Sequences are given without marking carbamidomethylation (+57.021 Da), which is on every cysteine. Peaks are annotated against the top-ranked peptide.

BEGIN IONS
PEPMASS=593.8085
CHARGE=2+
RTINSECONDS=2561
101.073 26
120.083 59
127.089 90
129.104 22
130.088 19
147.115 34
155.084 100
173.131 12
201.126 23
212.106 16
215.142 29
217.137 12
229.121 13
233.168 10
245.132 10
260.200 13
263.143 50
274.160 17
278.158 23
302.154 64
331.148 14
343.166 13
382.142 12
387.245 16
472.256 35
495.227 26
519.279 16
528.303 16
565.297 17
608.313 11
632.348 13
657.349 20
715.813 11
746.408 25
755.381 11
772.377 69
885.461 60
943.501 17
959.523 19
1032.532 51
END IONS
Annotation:
- y1 +K, 147.115
- y2 +M, 278.158
- y4 +HL, 528.303
- y5 +E, 657.349
- y6 +D, 772.377
- y7 +I, 885.461
- y8 +F, 1032.532
- y9^2+ +P, 565.297
- b2 +GP, 155.084
- b3 +F, 302.154
- y1-H2O, 129.104
- y1-NH3, 130.088
- a2, 127.089
- a3, 274.160
- internal-PF-CO, 217.137
- internal-PF, 245.132
- internal-DEH, 382.142
- internal-IDEH, 495.227
- immonium F, 120.083
Candidate: GPFIDEHLMK
Est. probability: 0.99
Calculated mass: 1185.5852 Da
Precursor mass error: +14.5 ppm
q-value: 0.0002
Taxon: Carnobacterium divergens
Likely interfering peptide: VENVNIMNVR, charge 2, m/z 594.32; its peaks: b2 229.121, b3 343.166, y4 519.279, y6 746.408, y8 959.523

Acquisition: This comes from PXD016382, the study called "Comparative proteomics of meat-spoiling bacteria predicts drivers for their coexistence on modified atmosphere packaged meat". Recorded for this sample: material: bacterial cells; medium: meat simulation medium; time: exponential growth phase. Proteins were digested with trypsin. Spectra were recorded on Q Exactive HF-X using HCD fragmentation.